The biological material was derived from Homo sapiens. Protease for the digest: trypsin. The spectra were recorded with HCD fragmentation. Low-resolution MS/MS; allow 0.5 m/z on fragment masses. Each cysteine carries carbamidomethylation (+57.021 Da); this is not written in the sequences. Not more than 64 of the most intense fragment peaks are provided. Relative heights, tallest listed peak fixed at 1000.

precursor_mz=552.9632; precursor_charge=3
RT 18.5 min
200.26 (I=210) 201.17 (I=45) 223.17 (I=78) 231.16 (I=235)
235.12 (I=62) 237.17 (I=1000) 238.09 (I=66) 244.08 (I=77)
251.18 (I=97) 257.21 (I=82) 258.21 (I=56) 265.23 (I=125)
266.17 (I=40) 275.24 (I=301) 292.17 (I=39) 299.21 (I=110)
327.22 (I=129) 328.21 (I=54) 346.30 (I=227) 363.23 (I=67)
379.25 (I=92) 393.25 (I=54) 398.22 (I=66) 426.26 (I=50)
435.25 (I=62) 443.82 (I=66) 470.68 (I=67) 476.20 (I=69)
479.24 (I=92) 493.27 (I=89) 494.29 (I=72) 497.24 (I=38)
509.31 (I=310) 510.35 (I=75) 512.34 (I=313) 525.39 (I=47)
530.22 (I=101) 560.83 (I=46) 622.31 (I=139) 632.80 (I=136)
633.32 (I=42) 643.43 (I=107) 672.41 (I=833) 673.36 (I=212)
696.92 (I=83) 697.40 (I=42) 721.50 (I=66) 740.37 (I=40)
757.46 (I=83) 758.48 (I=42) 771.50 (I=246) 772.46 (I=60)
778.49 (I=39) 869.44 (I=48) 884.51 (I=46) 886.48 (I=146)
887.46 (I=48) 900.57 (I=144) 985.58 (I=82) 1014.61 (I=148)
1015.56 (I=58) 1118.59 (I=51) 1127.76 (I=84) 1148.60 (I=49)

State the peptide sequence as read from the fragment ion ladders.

The neutral mass of the precursor (m/z 552.9632, 3+) is 1655.868 Da.

y-ion series, C-terminus onward, starting at 19.018 (water plus a proton):
y2 275.24: +256.22 = perhaps K/Q + K/Q
y3 346.30: +71.06 = A
y4 509.31: +163.01 = Y
y5 672.41: +163.10 = Y
y6 771.50: +99.09 = V
y7 900.57: +129.07 = E
y8 1014.61: +114.04 = N
y9 1127.76: +113.15 = L/I
From the final y ion to the whole peptide (MH+): 529.12 = a gap, left open

The b series is read from the N-terminus and starts from a proton (1.007):
b2 265.23: +264.22 = maybe T + Y; order not shown
b3 393.25: +128.02 = K/Q
b4 530.22: +136.97 = H
b5 643.43: +113.21 = L/I
b6 757.46: +114.03 = N
b7 886.48: +129.02 = E
b8 985.58: +99.10 = V
b9 1148.60: +163.02 = Y

Putting the steps together: [gap 264.22](K/Q)HLNEVYYA[gap 256.22]. This is not a full sequence. L = Leu or Ile.

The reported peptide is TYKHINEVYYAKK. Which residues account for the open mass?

- TY: calculated 264.111, observed 264.22
- KK: calculated 256.190, observed 256.22
The whole peptide comes to 1655.867 Da, against 1655.868 measured.

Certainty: confident
Fragment matches:
| m/z | ion |
|---|---|
| 275.24 | y2 |
| 346.30 | y3 |
| 509.31 | y4 |
| 672.41 | y5 |
| 771.50 | y6 |
| 900.57 | y7 |
| 1014.61 | y8 |
| 1127.76 | y9 |
| 632.80 | y10²⁺ |
| 696.92 | y11²⁺ |
| 778.49 | y12²⁺ |
| 265.23 | b2 |
| 393.25 | b3 |
| 530.22 | b4 |
| 643.43 | b5 |
| 757.46 | b6 |
| 379.25 | b6²⁺ |
| 886.48 | b7 |
| 443.82 | b7²⁺ |
| 985.58 | b8 |
| 493.27 | b8²⁺ |
| 1148.60 | b9 |
| 257.21 | y2-H2O |
| 512.34 | b4-H2O |
| 869.44 | b7-NH3 |
| 237.17 | a2 |
| 510.35 | y4 M+1 |
| 673.36 | y5 M+1 |
| 758.48 | b6 M+1 |
| 772.46 | y6 M+1 |
| 887.46 | b7 M+1 |
| 1015.56 | y8 M+1 |